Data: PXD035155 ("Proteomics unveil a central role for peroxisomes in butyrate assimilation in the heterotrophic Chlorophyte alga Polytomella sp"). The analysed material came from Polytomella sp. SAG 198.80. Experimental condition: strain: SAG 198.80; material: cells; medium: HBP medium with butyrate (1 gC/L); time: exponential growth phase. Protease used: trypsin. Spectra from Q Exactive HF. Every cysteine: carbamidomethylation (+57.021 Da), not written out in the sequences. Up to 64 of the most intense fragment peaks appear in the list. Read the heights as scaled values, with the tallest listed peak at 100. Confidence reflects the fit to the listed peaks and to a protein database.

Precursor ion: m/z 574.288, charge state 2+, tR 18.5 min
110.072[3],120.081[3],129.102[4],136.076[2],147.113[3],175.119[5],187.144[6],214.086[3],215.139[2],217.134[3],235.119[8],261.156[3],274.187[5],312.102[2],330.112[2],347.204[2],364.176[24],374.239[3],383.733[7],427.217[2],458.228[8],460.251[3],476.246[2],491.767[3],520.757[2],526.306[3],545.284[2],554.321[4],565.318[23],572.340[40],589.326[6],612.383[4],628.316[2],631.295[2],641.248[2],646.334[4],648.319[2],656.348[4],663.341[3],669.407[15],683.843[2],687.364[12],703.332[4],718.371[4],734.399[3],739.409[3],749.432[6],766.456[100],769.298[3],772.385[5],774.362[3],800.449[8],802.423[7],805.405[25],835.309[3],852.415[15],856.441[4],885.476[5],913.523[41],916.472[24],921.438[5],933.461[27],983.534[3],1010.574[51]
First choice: ESMIDPTLNK, very likely, 90%
Elemental formula: C48H82N12O18S | Share of listed intensity explained: 13% | Bond coverage: 6 of 9 | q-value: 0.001 | Precursor neutral mass: 1146.561 Da
Assigned peaks:
ion	m/z
y5	572.340
y6	687.364
y7	800.449
y1-H2O	129.102
y2	261.156
y3	374.239
y1	147.113
b3-H2O	330.112
Probable second peptide in the scan: HPFPGPGLAVR [z=2] - y1 175.119, b2 235.119, y2 274.187, y6 612.383, y7 669.407, y8 766.456, y9 913.523, y10 1010.574